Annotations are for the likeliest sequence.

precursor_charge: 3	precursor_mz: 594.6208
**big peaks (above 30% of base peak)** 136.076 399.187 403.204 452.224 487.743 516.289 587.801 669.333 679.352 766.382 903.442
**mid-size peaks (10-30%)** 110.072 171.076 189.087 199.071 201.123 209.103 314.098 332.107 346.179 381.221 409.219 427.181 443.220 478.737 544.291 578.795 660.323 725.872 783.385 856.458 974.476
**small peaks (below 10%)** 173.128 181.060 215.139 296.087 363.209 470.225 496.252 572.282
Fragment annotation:
m/z 110.072: immonium H
m/z 136.076: immonium Y
m/z 173.128: internal SL-CO
m/z 189.087: a2
m/z 199.071: b2-H2O
m/z 201.123: internal SL
m/z 209.103: internal AH
m/z 314.098: b3-H2O
m/z 332.107: b3
m/z 346.179: y4
m/z 403.204: y5
m/z 409.219: internal SLAH
m/z 427.181: b4-H2O
m/z 443.220: y9-H2O++
m/z 452.224: y9++
m/z 478.737: y10-H2O++
m/z 487.743: y10++
m/z 516.289: y6
m/z 544.291: y11++
m/z 578.795: y12-H2O++
m/z 587.801: y12++
m/z 660.323: y13-H2O++
m/z 669.333: y13++
m/z 679.352: y7
m/z 725.872: y14++
m/z 766.382: y8
m/z 783.385: y15++
m/z 903.442: y9
m/z 974.476: y10
Possible identities: {"ESDLYSLAHSYLGGGGR": "very strong"}
Modified residues: none; Chemical formula: C77H116N22O27; Calculated monoisotopic mass: 1780.8380 Da; Backbone bonds with an ion: 12 of 16; Source protein: Nuclear protein 1 (NUPR1, O60356); Position in protein: 26-42; Order not fixed by the main ion series: E1-S2, G14-R17

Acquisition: The biological material was derived from Homo sapiens. These are HCD spectra.